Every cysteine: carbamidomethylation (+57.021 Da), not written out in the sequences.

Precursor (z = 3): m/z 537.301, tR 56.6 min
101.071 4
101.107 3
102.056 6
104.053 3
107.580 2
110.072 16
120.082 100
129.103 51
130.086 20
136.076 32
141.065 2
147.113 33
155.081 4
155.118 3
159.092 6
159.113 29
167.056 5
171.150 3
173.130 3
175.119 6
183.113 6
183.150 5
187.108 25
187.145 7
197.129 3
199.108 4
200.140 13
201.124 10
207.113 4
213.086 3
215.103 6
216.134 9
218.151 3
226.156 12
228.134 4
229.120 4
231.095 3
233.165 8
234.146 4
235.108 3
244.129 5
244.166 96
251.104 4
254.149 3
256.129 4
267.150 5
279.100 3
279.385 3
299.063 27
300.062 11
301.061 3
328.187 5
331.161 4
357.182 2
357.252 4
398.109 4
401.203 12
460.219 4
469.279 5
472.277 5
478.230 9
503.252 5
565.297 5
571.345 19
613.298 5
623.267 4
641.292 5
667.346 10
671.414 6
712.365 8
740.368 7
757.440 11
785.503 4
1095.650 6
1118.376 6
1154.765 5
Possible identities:
* FSKDYVLSVVDIPK, high
Modifications: none; Formula: C76H120N16O22; Explained intensity: 70%; Bond coverage: 10 of 13; Source protein: Thioredoxin family protein (FUT82_13840, A0A0B7GT42); Protein positions: 72-85; Measured neutral mass: 1608.881 Da; Stretches of unproven order: F1-S2, K3-D4, S8-V9
Assigned peaks: imm F (120.082) | y_2 (244.166) | y_1-H2O (129.103) | y_1 (147.113) | imm Y (136.076) | int SV-CO (159.113) | int SV (187.108) | y_1-NH3 (130.086) | y_5 (571.345) | y_2-H2O (226.156) | int SVVD (401.203) | y_7 (757.440) | int LS (201.124) | int SK (216.134) | b_4 (478.230) | a_6 (712.365) | b_6 (740.368) | int VD (215.103) | int LS-H2O (183.113) | y_4 (472.277) | b_5 (641.292) | a_5 (613.298) | int VDI (328.187) | int KD (244.129) | int DI (229.120) | int DY-CO (251.104) | a_2 (207.113) | y_3 (357.252) | b_4-H2O (460.219) | int SKD (331.161) | int DY (279.100) | b_2 (235.108) | imm K (101.107) | int LS-CO (173.130)

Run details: Conditions of this sample: material: cell pellet. The peptides result from digestion with trypsin. Instrument = Q Exactive.